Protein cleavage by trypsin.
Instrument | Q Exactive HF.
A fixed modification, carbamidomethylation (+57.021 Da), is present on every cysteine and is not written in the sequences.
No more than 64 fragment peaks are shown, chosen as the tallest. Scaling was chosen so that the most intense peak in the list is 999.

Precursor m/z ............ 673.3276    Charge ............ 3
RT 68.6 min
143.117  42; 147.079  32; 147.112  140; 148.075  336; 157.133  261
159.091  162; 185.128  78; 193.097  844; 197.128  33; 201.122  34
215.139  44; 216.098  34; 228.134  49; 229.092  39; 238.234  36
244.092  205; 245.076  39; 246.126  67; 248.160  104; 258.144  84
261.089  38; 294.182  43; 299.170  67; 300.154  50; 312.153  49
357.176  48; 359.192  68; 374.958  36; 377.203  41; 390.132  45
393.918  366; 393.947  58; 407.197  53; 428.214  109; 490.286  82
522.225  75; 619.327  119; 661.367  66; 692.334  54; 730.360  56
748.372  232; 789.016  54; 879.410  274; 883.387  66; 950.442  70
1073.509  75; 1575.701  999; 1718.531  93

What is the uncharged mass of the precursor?
2016.961 Da, where the mass equals 3 times (m/z − 1.00728).

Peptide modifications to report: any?
No, there is none to report.

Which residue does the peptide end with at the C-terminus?
Lysine, i.e. K.

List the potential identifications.
ALNEIEGLNNAMEEIETK (prob. 0.99)

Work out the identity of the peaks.
147.112 y1 | 157.133 a2 | 185.128 b2 | 248.160 y2 | 299.170 b3 | 300.154 internal-IEG | 357.176 internal-LNE | 359.192 y3-H2O | 377.203 y3 | 390.132 internal-MEE | 428.214 b4 | 490.286 y4 | 619.327 y5 | 730.360 y6-H2O | 748.372 y6 | 879.410 y7 | 950.442 y8

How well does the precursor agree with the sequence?
The m/z should be 673.3297 in theory, so the error is -3.2 ppm.

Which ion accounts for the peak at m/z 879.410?
Ion: y7. m/z: 879.410. Corresponds to the last 7 residues (MEEIETK), charge 1+.

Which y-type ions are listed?
y1, y2, y3, y4, y5, y6, y7 and y8.

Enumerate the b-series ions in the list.
b2, b3 and b4.